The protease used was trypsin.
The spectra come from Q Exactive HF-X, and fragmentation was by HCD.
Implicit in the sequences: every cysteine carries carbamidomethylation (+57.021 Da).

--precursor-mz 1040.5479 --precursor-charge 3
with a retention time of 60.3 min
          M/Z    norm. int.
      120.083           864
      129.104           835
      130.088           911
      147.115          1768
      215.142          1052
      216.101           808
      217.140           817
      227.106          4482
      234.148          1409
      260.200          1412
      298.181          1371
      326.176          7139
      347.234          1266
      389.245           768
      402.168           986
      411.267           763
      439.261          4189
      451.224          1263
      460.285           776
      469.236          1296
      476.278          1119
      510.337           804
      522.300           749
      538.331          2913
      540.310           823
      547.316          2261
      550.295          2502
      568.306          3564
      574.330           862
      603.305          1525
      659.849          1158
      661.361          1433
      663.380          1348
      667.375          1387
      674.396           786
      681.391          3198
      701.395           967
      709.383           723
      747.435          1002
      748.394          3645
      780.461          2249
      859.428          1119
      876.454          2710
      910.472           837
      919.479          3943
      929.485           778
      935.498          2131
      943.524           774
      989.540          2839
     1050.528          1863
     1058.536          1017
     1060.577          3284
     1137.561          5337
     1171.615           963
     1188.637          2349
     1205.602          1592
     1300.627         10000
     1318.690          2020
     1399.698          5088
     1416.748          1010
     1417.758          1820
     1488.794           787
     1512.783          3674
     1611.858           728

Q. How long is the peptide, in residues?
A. 29 residues in total.

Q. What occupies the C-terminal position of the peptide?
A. K, that is, lysine.

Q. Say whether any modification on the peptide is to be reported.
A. No.

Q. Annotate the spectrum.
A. 748.394 [y7+], 1060.577 [y10+], 989.540 [y9+], 876.454 [y8+], 1188.637 [y11+], 1318.690 [b12+], 1417.758 [b13+], 147.115 [y1+], 1205.602 [b11+], 603.305 [b11++], 661.361 [y6+], 260.200 [y2+], 659.849 [b12++], 859.428 [y8-NH3+], 1058.536 [b10+], 1416.748 [y13+], 402.168 [int(ANTD)], 1171.615 [y11-NH3+], 130.088 [y1-NH3+], 120.083 [Imm-F], 574.330 [y5+], 129.104 [y1-H2O+], 217.140 [a2+], 1488.794 [b14+], 929.485 [b9+], 460.285 [y4+], 389.245 [y3+], 709.383 [b13++]

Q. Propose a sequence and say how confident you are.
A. MIDEGVKGVEFIVANTDIQALQSSNAEIK (prob. 99%)

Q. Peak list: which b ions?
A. b9, b10, b11, b12, b13 and b14.

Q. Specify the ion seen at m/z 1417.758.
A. The peak at m/z 1417.758 is the ion b13+, which here means the first 13 residues (MIDEGVKGVEFIV), charge 1+.